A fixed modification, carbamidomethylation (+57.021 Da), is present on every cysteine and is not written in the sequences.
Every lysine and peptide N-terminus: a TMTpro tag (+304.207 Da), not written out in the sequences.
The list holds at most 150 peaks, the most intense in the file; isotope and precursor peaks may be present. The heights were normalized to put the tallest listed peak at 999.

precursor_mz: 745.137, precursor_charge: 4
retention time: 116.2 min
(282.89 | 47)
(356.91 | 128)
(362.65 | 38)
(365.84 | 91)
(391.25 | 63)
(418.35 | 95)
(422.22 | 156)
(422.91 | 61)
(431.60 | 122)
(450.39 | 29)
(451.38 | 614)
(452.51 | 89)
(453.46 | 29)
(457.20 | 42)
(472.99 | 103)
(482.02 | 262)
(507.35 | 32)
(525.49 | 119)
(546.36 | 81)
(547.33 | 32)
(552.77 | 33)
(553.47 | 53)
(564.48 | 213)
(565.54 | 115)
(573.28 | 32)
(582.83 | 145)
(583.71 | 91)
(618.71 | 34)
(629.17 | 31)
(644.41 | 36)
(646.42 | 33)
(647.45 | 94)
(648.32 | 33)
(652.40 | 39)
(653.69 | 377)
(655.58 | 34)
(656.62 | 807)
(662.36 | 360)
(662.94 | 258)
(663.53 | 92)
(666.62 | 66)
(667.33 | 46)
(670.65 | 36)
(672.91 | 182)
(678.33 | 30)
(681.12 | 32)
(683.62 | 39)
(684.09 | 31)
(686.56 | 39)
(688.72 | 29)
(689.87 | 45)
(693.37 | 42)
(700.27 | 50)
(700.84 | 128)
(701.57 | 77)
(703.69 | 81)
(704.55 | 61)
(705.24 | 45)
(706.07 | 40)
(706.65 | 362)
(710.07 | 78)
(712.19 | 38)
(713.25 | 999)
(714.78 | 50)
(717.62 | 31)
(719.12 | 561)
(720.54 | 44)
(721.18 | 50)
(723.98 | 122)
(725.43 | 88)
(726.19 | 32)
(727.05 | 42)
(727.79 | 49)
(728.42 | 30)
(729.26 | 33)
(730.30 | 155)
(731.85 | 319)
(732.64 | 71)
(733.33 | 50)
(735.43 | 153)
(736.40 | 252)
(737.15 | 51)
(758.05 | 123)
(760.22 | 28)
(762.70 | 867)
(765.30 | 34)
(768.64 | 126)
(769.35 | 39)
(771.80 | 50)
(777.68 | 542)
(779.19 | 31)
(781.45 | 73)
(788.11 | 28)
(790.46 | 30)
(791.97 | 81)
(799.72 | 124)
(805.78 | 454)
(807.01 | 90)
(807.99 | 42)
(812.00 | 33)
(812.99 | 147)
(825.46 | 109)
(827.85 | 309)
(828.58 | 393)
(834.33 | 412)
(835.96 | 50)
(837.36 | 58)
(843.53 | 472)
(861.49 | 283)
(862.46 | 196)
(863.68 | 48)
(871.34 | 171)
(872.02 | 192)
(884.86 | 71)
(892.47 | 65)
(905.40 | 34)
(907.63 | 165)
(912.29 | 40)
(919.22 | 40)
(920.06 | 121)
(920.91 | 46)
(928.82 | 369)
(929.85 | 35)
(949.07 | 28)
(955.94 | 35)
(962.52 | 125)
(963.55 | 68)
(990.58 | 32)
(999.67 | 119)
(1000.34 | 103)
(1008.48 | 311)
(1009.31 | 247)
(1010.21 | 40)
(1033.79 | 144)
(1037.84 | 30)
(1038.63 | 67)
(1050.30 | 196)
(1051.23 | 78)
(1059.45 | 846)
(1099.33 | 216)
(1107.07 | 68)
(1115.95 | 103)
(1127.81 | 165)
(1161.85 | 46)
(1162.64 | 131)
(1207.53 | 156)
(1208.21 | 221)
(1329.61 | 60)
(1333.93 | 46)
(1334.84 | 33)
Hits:
- LQTTLTCNSMVLFDHMGCLK: confident
Modified residues: only the fixed ones
Formula: C116[13C]14H215N29[15N]4O37S4
Monoisotopic mass: 2976.5191 Da
Share of listed intensity explained: 46%
Cleavages seen: 19 of 19
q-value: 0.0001
From protein: DNA topoisomerase 2-beta (Top2b, Q64511)
Position in protein: 1000-1019
Matched peaks: 451.38 y1, 564.48 y2, 781.45 y4, 525.49 y6(2+), 582.83 y7(2+), 656.62 y8(2+), 762.70 y10(2+), 827.85 y11(2+), 871.34 y12(2+), 928.82 y13(2+), 1008.48 y14(2+), 672.91 y14(3+), 1059.45 y15(2+), 706.65 y15(3+), 1115.95 y16(2+), 418.35 b1, 546.36 b2, 647.45 b3, 861.49 b5, 962.52 b6, 777.68 b11(2+), 834.33 b12(2+), 907.63 b13(2+), 1033.79 b15(2+), 1099.33 b16(2+), 1127.81 b17(2+), 843.53 b5-H2O, 719.12 b10-H2O(2+), 768.64 b11-H2O(2+), 452.51 y1 isotope, 648.32 b3 isotope, 862.46 b5 isotope, 963.55 b6 isotope

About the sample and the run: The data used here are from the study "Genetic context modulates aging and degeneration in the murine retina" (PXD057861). The biological source of the sample is Mus musculus. The digest was prepared with trypsin. Acquired on Orbitrap Eclipse with CID. MS2 resolution: low (0.5 m/z tolerance).